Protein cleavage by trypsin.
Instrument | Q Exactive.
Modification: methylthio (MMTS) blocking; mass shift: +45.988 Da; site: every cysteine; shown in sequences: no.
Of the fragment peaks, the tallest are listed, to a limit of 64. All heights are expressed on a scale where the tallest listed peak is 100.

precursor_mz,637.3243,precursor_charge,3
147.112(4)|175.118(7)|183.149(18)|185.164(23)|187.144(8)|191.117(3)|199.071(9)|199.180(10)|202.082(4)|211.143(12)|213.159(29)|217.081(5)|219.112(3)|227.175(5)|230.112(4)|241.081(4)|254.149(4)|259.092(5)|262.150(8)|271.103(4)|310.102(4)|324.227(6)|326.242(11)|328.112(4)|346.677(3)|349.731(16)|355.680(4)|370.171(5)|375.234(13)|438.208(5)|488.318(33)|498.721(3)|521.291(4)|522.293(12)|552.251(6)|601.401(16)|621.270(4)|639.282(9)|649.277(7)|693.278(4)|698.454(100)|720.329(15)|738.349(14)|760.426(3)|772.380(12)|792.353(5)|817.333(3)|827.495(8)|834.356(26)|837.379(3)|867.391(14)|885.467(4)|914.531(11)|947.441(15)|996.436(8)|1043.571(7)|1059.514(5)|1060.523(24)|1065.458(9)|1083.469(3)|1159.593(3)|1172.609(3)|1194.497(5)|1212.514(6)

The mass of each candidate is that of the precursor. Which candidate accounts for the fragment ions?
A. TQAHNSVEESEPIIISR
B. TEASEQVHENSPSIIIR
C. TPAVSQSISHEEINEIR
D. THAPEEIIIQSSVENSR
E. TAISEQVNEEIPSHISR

Answer: A
Count the b and y ions that match: 22 for A, 5 for B, 1 for C, 2 for D and 3 for E.

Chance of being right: 99%
Ions assigned: y6+ = 698.45 | y4+ = 488.32 | internal PI-CO = 183.15 | y6++ = 349.73 | y5+ = 601.40 | b7+ = 738.35 | b8+ = 867.39 | y3+ = 375.23 | internal PI = 211.14 | y9++ = 522.29 | y8+ = 914.53 | internal II-CO = 199.18 | b6+ = 639.28 | b10-H2O+ = 1065.46 | internal ES-H2O = 199.07 | y7+ = 827.50 | b9+ = 996.44 | y2+ = 262.15 | y1+ = 175.12 | y9+ = 1043.57 | internal PII = 324.23 | b11+ = 1212.51 | b5+ = 552.25 | b4+ = 438.21 | internal EE = 259.09 | internal ES = 217.08 | internal II = 227.18 | b11-H2O+ = 1194.50 | internal EE-H2O = 241.08 | b2+ = 230.11 | b6-H2O+ = 621.27 | internal NS = 202.08 | b10+ = 1083.47 | b9++ = 498.72 | y10+ = 1172.61